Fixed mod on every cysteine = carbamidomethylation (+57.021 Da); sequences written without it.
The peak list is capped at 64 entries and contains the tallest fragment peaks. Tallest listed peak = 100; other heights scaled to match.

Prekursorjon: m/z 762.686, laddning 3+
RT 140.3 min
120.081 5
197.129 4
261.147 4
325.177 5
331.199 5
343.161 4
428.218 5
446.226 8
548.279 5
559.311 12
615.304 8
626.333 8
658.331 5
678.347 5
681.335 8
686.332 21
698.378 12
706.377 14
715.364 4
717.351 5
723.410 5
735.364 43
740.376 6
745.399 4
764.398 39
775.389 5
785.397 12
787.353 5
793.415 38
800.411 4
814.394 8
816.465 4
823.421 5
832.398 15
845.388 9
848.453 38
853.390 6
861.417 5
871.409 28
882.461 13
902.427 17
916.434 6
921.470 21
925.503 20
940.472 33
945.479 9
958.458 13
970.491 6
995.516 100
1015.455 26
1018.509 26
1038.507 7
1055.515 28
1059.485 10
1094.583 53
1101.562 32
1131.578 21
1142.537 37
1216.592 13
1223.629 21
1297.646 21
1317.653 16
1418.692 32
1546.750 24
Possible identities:
1. LDKEEAVDDESDFSFLDSPK, probability 99%
Mods: none; Formula: C99H148N22O40; Monoisotopic mass: 2285.0223 Da; From protein: Microneme protein MIC11 (BN1205_044690, B9PUW8); Neutral mass: 2285.036 Da; Residues whose order the peaks leave open: L1-E5, S18-K20
Ions assigned: 120.081: imm. F | 331.199: y3 | 428.218: y4-H2O | 446.226: y4 | 559.311: y5 | 615.304: b5 | 686.332: b6 | 706.377: y6 | 775.389: y7-H2O | 785.397: b7 | 793.415: y7 | 940.472: y8 | 1015.455: b9 | 1055.515: y9 | 1142.537: y10
Probable second peptide in the scan: AAVGAAPVVQTTDGVLFHSGDAAK, 3+, precursor 761.40. Ions: 832.398: y8 | 945.479: y9 | 1216.592: y12 | 1317.653: y13 | 1418.692: y14 | 1546.750: y15

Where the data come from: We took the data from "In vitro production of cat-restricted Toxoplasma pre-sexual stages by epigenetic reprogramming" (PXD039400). Species in the dataset: Homo sapiens and Toxoplasma gondii RH. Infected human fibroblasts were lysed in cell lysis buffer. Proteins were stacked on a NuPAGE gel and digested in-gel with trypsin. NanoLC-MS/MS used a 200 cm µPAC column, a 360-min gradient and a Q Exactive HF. Sample details: strain: RH AP2XII-1 mAID / AP2XI-2 mAID; material: infected human foreskin fibroblast cells; genotype: AP2XII-1 and AP2XI-2 conditional double knockdown (auxin-inducible degron); treatment: indole-3-acetic acid (AP2 depletion); time: 48 h; medium: DMEM with 10% fetal bovine serum. Proteins were subjected to digestion with trypsin. Data were collected on Q Exactive HF.